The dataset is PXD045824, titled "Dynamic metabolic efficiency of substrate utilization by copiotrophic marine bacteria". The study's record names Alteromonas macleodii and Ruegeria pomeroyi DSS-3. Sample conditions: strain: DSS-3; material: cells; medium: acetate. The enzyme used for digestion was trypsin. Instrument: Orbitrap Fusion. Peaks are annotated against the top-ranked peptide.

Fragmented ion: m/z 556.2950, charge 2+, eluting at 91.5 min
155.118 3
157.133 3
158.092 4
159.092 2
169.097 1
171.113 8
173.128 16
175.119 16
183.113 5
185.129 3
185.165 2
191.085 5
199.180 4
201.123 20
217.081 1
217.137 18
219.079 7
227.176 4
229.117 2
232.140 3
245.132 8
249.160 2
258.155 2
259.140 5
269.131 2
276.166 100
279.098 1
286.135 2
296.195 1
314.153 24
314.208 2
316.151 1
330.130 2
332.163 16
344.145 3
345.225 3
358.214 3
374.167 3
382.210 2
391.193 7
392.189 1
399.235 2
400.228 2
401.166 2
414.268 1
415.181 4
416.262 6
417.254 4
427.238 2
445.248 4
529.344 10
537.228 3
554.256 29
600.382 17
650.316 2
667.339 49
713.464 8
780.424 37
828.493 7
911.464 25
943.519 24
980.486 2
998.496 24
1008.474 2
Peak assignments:
  276.166 y2
  667.339 y5
  780.424 y6
  554.256 y4
  911.464 y7
  314.153 b3-H2O
  998.496 y8
  201.123 b2
  217.137 internal ML-CO
  332.163 b3
  175.119 y1
  173.128 a2
  245.132 internal ML
  219.079 internal SM
  391.193 y3
  259.140 y2-NH3
  183.113 b2-H2O
  191.085 internal SM-CO
  227.176 internal LL
  445.248 b4
  158.092 y1-NH3
  199.180 internal LL-CO
  417.254 a4
  537.228 y4-NH3
  374.167 y3-NH3
  358.214 internal MLL
  427.238 b4-H2O
  980.486 y8-H2O
  650.316 y5-NH3
  258.155 y2-H2O
  217.081 internal DT
  279.098 internal YD
Call: LSMLLYDTR (0.99)
Elemental formula: C49H82N12O15S | Theoretical neutral mass: 1110.5743 Da | Mass error: +1.0 ppm | Matched intensity: 77% | Cleavages seen: 8 of 8 | Species: Ruegeria pomeroyi | Residues whose order the peaks leave open: none